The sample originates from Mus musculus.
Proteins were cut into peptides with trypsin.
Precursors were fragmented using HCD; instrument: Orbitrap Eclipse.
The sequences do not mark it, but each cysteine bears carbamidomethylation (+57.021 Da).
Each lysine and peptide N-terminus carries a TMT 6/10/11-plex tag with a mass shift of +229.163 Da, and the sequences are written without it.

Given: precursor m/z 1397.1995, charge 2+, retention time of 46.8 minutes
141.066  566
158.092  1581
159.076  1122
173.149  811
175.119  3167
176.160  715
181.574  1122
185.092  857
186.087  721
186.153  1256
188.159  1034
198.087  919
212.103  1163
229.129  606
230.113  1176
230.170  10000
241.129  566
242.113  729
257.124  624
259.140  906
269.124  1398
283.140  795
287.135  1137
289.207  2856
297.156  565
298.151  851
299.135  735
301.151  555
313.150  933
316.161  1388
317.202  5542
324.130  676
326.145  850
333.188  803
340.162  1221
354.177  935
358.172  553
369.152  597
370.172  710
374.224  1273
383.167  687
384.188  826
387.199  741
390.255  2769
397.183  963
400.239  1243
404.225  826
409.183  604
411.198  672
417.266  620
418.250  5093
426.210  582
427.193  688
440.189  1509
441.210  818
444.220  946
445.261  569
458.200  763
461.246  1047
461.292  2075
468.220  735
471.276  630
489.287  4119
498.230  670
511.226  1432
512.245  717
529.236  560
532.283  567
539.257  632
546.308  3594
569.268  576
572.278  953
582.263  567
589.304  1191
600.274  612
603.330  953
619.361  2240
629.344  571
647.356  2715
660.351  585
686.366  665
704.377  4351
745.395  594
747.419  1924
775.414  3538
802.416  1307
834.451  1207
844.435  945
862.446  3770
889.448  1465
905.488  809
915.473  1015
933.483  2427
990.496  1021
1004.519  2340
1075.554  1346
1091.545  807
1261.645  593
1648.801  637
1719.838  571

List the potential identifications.
STAGTGASAAAAGGGGSAAVTTSGGVGAGAGTR 99%

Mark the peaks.
175.119,y1 +R
333.188,y3 +GT
404.225,y4 +A
461.246,y5 +G
532.283,y6 +A
589.304,y7 +G
745.395,y9 +GV
802.416,y10 +G
889.448,y11 +S
990.496,y12 +T
1091.545,y13 +T
1261.645,y15 +AV
317.202,b1 +S
418.250,b2 +T
489.287,b3 +A
546.308,b4 +G
647.356,b5 +T
704.377,b6 +G
775.414,b7 +A
862.446,b8 +S
933.483,b9 +A
1004.519,b10 +A
1075.554,b11 +A
158.092,y1-NH3
259.140,y2-NH3
316.161,y3-NH3
387.199,y4-NH3
444.220,y5-NH3
572.278,y7-NH3
400.239,b2-H2O
471.276,b3-H2O
629.344,b5-H2O
686.366,b6-H2O
844.435,b8-H2O
915.473,b9-H2O
289.207,a1
390.255,a2
461.292,a3
619.361,a5
747.419,a7
834.451,a8
905.488,a9
141.066,int(GT-H2O)
159.076,int(GT)
186.087,int(AGG)
212.103,int(TAG-H2O)
230.113,int(TAG)
257.124,int(AAGG)
287.135,int(AGTG)
301.151,int(ASAA)
230.170,intact tag

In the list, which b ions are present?
b1, b2, b3, b4, b5, b6, b7, b8, b9, b10 and b11.

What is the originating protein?
Arf-GAP with GTPase, ANK repeat and PH domain-containing protein 2 (Agap2, Q3UHD9), residues 226 to 258.